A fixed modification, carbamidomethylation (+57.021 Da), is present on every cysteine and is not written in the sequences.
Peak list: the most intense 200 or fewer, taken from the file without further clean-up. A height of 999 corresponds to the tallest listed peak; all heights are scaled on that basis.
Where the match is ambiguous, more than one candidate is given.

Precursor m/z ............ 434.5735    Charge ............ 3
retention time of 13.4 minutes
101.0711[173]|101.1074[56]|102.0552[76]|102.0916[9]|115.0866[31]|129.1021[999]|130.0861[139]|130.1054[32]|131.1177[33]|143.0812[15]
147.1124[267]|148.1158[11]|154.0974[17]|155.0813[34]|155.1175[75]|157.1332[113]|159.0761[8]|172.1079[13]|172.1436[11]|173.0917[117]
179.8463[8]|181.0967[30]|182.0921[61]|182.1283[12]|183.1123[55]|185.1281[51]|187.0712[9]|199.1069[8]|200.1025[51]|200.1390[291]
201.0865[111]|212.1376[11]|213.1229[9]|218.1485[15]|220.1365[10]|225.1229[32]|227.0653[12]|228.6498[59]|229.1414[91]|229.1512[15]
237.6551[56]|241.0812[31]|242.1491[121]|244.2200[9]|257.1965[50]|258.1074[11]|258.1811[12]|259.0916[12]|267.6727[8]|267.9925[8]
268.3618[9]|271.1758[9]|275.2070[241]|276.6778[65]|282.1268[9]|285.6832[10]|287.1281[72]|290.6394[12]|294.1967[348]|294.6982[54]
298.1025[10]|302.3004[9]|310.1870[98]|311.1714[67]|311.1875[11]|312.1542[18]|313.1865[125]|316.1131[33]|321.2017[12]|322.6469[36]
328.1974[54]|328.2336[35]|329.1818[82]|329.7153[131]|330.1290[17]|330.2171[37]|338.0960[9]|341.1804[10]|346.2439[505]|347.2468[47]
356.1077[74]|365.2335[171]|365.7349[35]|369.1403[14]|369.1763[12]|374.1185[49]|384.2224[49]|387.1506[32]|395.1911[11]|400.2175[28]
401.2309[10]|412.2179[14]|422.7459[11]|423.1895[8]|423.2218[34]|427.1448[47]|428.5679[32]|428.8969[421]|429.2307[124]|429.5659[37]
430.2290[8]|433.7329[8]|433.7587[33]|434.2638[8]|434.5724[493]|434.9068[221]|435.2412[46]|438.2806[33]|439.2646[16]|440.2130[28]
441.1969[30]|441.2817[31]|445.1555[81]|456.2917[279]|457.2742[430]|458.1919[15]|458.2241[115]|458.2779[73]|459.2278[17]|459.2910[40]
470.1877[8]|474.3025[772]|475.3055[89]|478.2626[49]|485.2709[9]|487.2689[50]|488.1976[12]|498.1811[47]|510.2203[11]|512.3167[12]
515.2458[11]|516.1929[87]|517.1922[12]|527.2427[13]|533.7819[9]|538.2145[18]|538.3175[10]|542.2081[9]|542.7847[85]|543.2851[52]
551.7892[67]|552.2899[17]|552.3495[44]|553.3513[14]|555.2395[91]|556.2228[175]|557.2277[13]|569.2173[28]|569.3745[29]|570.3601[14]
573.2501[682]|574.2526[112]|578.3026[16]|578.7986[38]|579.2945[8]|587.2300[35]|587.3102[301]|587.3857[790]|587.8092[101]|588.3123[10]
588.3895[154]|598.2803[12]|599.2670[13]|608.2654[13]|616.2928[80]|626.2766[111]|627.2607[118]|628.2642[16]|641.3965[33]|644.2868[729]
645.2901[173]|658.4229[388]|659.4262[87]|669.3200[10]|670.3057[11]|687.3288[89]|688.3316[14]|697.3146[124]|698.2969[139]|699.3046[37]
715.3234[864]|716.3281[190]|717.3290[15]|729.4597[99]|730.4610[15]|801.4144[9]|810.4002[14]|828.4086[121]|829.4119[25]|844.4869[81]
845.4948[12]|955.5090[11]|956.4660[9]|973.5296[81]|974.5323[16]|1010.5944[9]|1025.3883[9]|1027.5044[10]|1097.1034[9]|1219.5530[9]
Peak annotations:
* 101.0711 = Imm-Q
* 101.1074 = a1+
* 102.0552 = Imm-E
* 115.0866 = int(AA-CO)
* 129.1021 = y1-H2O+
* 130.0861 = y1-NH3+
* 130.1054 = y1-H2O+ 13C
* 143.0812 = int(AA)
* 147.1124 = y1+
* 148.1158 = y1+ 13C
* 157.1332 = int(AL-CO)
* 159.0761 = int(DA-CO)
* 172.1079 = int(QA-CO)
* 172.1436 = a2+
* 173.0917 = int(AE-CO)
* 182.1283 = b2-H2O+
* 183.1123 = b2-NH3+
* 185.1281 = int(AL)
* 187.0712 = int(DA)
* 200.1025 = int(QA)
* 200.1390 = b2+
* 201.0865 = int(AE)
* 229.1414 = y4-NH3++
* 237.6551 = y4++
* 241.0812 = int(EE-H2O)
* 242.1491 = int(LQ)
* 257.1965 = y2-H2O+
* 258.1074 = int(DAA)
* 258.1811 = y2-NH3+
* 259.0916 = int(EE)
* 275.2070 = y2+
* 285.6832 = y5-NH3++
* 287.1281 = b5++
* 294.1967 = y5++
* 294.6982 = y5++ 13C
* 298.1025 = int(EDA-H2O)
* 311.1714 = b3-H2O+
* 312.1542 = b3-NH3+
* 313.1865 = int(ALQ)
* 316.1131 = int(EDA)
* 321.2017 = y6-NH3++
* 322.6469 = b6++
* 328.1974 = int(QAK)
* 328.2336 = y3-H2O+
* 329.1818 = b3+
* 329.7153 = y6++
* 330.1290 = int(AEE)
* 330.2171 = y6++ 13C
* 346.2439 = y3+
* 347.2468 = y3+ 13C
* 356.1077 = int(EED-H2O)
* 365.2335 = y7++
* 365.7349 = y7++ 13C
* 374.1185 = int(EED)
* 384.2224 = int(AALQ)
* 387.1506 = int(EDAA)
* 422.7459 = y8++
* 428.5679 = prec-H2O+++
* 428.8969 = prec-NH3+++
* 429.2307 = prec-NH3+++ 13C
* 429.5659 = prec-NH3+++ 13C2
* 430.2290 = a4+
* 434.5724 = prec+++
* 434.9068 = prec+++ 13C
* 435.2412 = prec+++ 13C2
* 440.2130 = b4-H2O+
* 441.1969 = b4-NH3+
* 441.2817 = int(LQAK)
* 445.1555 = int(AEED)
* 456.2917 = y4-H2O+
* 457.2742 = y4-NH3+
* 458.2241 = b4+
* 458.2779 = y4-NH3+ 13C
* 459.2278 = b4+ 13C
* 474.3025 = y4+
* 475.3055 = y4+ 13C
* 478.2626 = y9-H2O++
* 487.2689 = y9++
* 542.7847 = y10-H2O++
* 543.2851 = y10-H2O++ 13C
* 551.7892 = y10++
* 552.2899 = y10++ 13C
* 555.2395 = b5-H2O+
* 556.2228 = b5-NH3+
* 557.2277 = b5-NH3+ 13C
* 570.3601 = y5-NH3+
* 573.2501 = b5+
* 574.2526 = b5+ 13C
* 578.3026 = b11++
* 578.7986 = y11-NH3++
* 587.3102 = y11++
* 587.3857 = y5+
* 587.8092 = y11++ 13C
* 588.3123 = y11++ 13C2
* 588.3895 = y5+ 13C
* 616.2928 = a6+
* 626.2766 = b6-H2O+
* 627.2607 = b6-NH3+
* 628.2642 = b6-NH3+ 13C
* 641.3965 = y6-NH3+
* 644.2868 = b6+
* 645.2901 = b6+ 13C
* 658.4229 = y6+
* 659.4262 = y6+ 13C
* 687.3288 = a7+
* 688.3316 = a7+ 13C
* 697.3146 = b7-H2O+
* 698.2969 = b7-NH3+
* 699.3046 = b7-NH3+ 13C
* 715.3234 = b7+
* 716.3281 = b7+ 13C
* 717.3290 = b7+ 13C2
* 729.4597 = y7+
* 730.4610 = y7+ 13C
* 810.4002 = b8-H2O+
* 828.4086 = b8+
* 829.4119 = b8+ 13C
* 844.4869 = y8+
* 845.4948 = y8+ 13C
* 956.4660 = b9+
* 973.5296 = y9+
* 974.5323 = y9+ 13C
* 1027.5044 = b10+
Sequence: KAEEDAALQAKK
How sure: very high, 99%
Error: -0.0 ppm
Bonds covered: 11 of 11
Taxon: Homo sapiens

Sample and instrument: Biological source: Homo sapiens. Experimental condition: strain: HEK293T; material: cells. The digesting enzyme was trypsin. Precursors were fragmented using HCD.